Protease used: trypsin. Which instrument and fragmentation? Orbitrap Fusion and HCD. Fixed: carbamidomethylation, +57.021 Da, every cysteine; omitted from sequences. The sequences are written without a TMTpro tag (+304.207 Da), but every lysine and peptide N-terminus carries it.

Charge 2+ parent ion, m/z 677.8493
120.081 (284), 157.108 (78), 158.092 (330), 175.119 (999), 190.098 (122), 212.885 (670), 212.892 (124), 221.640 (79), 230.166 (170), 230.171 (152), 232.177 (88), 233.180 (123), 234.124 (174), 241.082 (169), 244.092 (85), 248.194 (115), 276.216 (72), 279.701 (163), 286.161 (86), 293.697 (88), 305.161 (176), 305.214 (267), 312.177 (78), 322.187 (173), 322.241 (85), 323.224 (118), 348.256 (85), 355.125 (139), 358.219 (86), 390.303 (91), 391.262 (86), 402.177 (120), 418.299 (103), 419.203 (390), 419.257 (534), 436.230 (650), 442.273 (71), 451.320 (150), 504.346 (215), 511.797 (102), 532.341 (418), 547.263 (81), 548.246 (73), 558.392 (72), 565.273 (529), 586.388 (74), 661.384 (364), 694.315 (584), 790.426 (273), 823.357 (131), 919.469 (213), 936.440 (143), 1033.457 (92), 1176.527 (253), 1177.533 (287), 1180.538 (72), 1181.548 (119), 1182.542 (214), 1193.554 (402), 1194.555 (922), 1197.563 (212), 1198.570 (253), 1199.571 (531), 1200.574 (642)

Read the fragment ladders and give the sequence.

The uncharged mass of the precursor at m/z 677.8493 (2+) is 1353.684 Da.

y series from the C-terminal end, starting value H2O + H+ (19.018):
y1 175.119: +156.101 = R
y2 322.187: +147.068 = F
y3 436.230: +114.043 = N
y4 565.273: +129.043 = E
y5 694.315: +129.042 = E
y6 823.357: +129.042 = E
y7 936.440: +113.083 = L/I
MH+ exceeds the last y ion by 418.25, corresponding to N with the terminal +304.21

b ions read from the N-terminal end; the starting point is a proton (1.007):
b1 419.257: +418.250 = N with the terminal +304.21
b2 532.341: +113.084 = L/I
b3 661.384: +129.043 = E
b4 790.426: +129.042 = E
b5 919.469: +129.043 = E
Subtracting water and the last b ion from MH+: 417.21 = a gap (residues unknown)

Spectrum assigned to NIEEENFR (calc. 1353.685 Da). The steps do not tell L from I, so the letters chosen there are not shown by the ladders.

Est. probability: 99%
Labelled peaks:
y1	175.119
y3	436.230
y5	694.315
b1	419.257
y4	565.273
b2	532.341
y3-NH3	419.203
b3	661.384
y1-NH3	158.092
immonium F	120.081
b4	790.426
tag ion	305.214
a2	504.346
b5	919.469
y2-NH3	305.161
y2	322.187
y7	936.440
y6	823.357
a1	391.262
internal-EN	244.092
y4-H2O	547.263
y1-H2O	157.108
y4-NH3	548.246